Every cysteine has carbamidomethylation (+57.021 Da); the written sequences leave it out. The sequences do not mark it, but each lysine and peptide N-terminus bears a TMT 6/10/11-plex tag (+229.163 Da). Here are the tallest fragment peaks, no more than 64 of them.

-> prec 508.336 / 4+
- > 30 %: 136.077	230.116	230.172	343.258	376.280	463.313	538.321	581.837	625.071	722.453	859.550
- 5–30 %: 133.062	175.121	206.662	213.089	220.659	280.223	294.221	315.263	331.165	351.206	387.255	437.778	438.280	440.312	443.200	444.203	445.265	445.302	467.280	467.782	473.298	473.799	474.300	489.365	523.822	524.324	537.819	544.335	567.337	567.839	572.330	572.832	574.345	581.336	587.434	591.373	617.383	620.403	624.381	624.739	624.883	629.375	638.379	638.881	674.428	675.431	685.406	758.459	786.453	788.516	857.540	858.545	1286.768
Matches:
1. KPIEEELKK, fairly high
Chemical formula: C82[13C]16H168N16[15N]4O24 | Matched intensity: 16% | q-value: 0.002 | Protein match: DNA polymerase III PolC-type (polC, B8FYI4) | Position in protein: 78-86 | Neutral mass: 2029.315 Da | Order not shown by the fragments: P2-I3, E4-K8
Peak labels: 376.28: y1, 617.38: y6++, 722.45: y8++, 587.43: b1, 294.22: b1++, 230.17: whole tag

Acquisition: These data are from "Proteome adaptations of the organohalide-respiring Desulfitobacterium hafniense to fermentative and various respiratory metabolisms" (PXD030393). This one is from Desulfitobacterium hafniense DCB-2. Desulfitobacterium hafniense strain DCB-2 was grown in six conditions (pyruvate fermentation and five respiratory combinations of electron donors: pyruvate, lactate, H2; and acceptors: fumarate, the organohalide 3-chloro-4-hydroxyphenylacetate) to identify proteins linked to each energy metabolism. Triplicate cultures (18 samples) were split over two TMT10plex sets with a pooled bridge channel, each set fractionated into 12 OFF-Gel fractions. Conditions of this sample: strain: DCB-2; material: cells; extract: OFF-Gel peptide fraction; fraction: 07. Proteins were subjected to digestion with trypsin. For these measurements the instrument was Orbitrap Fusion Lumos and fragmentation was done by HCD.